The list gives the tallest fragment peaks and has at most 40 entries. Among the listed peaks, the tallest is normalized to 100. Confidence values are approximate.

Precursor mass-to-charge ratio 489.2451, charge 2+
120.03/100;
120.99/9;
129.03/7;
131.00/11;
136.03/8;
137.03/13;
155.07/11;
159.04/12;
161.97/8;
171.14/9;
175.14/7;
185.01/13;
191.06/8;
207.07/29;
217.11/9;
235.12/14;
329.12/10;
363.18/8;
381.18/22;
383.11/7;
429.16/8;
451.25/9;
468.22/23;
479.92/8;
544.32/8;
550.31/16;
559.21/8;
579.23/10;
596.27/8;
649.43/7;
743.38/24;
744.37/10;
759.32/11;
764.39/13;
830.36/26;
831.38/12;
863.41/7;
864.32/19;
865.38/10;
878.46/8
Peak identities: 155.07 y1 +K[+8.0142] | 381.18 y3 +PE | 468.22 y4 +S | 596.27 y5 +Q | 743.38 y6 +F | 830.36 y7 +S | 235.12 b2 +FS | 137.03 y1-H2O | 217.11 b2-H2O | 207.07 a2 | 579.23 b5-H2O or y5-NH3 | 744.37 y6 M+1 | 831.38 y7 M+1
Candidates, best first:
1) FSFQSPEK[+8.0142] (0.99)
Mods: a heavy SILAC label on K8 | Molecular formula: C39[13C]6H64N8[15N]2O14 | Monoisotopic mass: 976.4745 Da | Error: +1.1 ppm | Matched intensity: 38% | Neutral mass: 976.476 Da

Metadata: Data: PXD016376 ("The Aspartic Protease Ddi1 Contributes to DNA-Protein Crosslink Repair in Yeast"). The sample comes from Saccharomyces cerevisiae. Sample conditions: material: chromatin fraction. The digesting enzyme was trypsin. The measurements used Orbitrap Fusion as the mass spectrometer and HCD for fragmentation. Fragment masses are of low resolution, good to about 0.5 m/z.